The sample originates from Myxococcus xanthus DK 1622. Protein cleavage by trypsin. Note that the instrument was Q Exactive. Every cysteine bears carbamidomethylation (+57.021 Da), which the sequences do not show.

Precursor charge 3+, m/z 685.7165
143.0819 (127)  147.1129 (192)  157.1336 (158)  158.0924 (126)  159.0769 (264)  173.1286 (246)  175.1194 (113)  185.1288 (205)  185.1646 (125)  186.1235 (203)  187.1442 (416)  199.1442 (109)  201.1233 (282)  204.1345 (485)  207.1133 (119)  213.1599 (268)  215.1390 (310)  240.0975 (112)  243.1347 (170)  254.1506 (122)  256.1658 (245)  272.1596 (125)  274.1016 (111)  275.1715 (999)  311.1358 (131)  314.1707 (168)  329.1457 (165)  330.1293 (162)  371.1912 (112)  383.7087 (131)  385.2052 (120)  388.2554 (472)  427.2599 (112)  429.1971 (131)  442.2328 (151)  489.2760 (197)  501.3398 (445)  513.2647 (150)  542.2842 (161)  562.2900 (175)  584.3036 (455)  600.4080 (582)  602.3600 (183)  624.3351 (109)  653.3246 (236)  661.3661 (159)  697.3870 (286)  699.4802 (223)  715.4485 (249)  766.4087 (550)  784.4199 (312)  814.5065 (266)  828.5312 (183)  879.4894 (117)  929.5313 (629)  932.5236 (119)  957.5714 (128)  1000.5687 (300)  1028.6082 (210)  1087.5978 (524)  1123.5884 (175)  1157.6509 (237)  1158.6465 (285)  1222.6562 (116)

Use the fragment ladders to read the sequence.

Precursor record: m/z 685.7165 | charge 3+ | neutral mass 2054.128 Da.

y ions, from the C-terminus, starting at water plus a proton (19.018):
y1 147.1129: +128.0951 = K
y2 204.1345: +57.0216 = G
y3 275.1715: +71.0370 = A
y4 388.2554: +113.0839 = L/I
y5 501.3398: +113.0844 = L/I
y6 600.4080: +99.0682 = V
y7 699.4802: +99.0722 = V
y8 814.5065: +115.0263 = D
y9 929.5313: +115.0248 = D
y10 1000.5687: +71.0374 = A
y11 1087.5978: +87.0291 = S
y12 1158.6465: +71.0487 = A
Delta mass, final y ion to intact peptide (MH+): 896.49 = a stretch of undetermined residues

Reading the b ions from the N-terminus, with a proton (1.007) as the start:
b2 143.0819: +142.0746 = a mass that would fit A + A
b3 256.1658: +113.0839 = L/I
b4 385.2052: +129.0394 = E
b5 513.2647: +128.0595 = Q
b6 584.3036: +71.0389 = A
b7 697.3870: +113.0834 = L/I
b8 784.4199: +87.0329 = S

The complement of y 1158.6465 lies 113.08 from b 784.4199: L/I

Partial sequence: [gap 142.0746]LEQALSLASADDVVLLAGK. Read L as L or I.

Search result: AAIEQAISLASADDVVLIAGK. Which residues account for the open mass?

AA accounts for the 142.0746 gap (calc. 142.074).
The peptide's calculated mass is 2054.126 Da.

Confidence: very strong, 99%
Peak annotations: 143.0819 [b(2)]; 147.1129 [y(1)]; 157.1336 [int AI-CO]; 159.0769 [int AS]; 173.1286 [int IS-CO]; 185.1288 [int AI]; 185.1646 [int VL-CO]; 186.1235 [y(2)-H2O]; 199.1442 [int VV]; 201.1233 [int IS]; 204.1345 [y(2)]; 213.1599 [int VL]; 215.1390 [int IE-CO]; 243.1347 [int IE]; 254.1506 [int AIS-H2O]; 256.1658 [b(3)]; 272.1596 [int AIS]; 274.1016 [int SAD]; 275.1715 [y(3)]; 311.1358 [int EQA-H2O]; 314.1707 [int AIE]; 329.1457 [int EQA]; 330.1293 [int DDV]; 371.1912 [int IEQ]; 385.2052 [b(4)]; 388.2554 [y(4)]; 429.1971 [int DDVV]; 442.2328 [int AIEQ]; 501.3398 [y(5)]; 513.2647 [b(5)]; 584.3036 [b(6)]; 600.4080 [y(6)]; 697.3870 [b(7)]; 699.4802 [y(7)]; 766.4087 [b(8)-H2O]; 784.4199 [b(8)]; 814.5065 [y(8)]; 879.4894 [b(9)-H2O]; 929.5313 [y(9)]; 1000.5687 [y(10)]; 1087.5978 [y(11)]; 1158.6465 [y(12)]